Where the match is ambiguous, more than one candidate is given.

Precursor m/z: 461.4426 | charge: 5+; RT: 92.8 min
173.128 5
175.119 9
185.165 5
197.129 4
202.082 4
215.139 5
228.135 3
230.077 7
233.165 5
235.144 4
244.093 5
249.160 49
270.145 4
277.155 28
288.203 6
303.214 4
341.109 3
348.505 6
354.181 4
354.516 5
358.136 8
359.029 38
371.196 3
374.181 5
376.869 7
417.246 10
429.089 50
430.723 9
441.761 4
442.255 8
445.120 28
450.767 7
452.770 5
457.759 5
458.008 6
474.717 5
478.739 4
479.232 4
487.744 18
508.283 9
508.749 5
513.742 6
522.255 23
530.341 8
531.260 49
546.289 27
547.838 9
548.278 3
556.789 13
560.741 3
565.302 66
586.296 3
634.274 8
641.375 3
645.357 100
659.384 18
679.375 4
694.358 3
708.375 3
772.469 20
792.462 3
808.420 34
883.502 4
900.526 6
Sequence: HKHSQELNSINDQLENLRK (prob. 0.99)
Mods: none | Molecular formula: C96H159N33O33 | Calculated mass: 2302.1778 Da | Explained intensity: 36% | Bond coverage: 11 of 18 | Precursor neutral mass: 2302.177 Da | Residues whose order the peaks leave open: H1-E6, N16-L17, R18-K19
Peaks accounted for: {"303.214": "y2", "530.341": "y4", "659.384": "y5", "772.469": "y6", "900.526": "y7", "450.767": "y7^2", "508.283": "y8^2", "565.302": "y9^2", "374.181": "b6^2", "430.723": "b7^2", "487.744": "b8^2", "531.260": "b9^2", "641.375": "y5-18", "883.502": "y7-17", "441.761": "y7-18^2", "442.255": "y7-17^2", "556.789": "y9-17^2", "478.739": "b8-18^2", "479.232": "b8-17^2", "522.255": "b9-18^2", "358.136": "internal NDQ", "371.196": "internal QEL"}

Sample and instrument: Organism of origin: Drosophila melanogaster. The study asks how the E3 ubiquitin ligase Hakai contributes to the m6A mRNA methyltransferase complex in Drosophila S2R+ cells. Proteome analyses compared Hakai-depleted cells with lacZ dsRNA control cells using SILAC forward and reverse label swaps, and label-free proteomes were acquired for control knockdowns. The sample: strain: S2R+; material: cells; genotype: control knockdown (lacZ dsRNA). Protease: trypsin. Precursors were fragmented using HCD; instrument: Q Exactive Plus.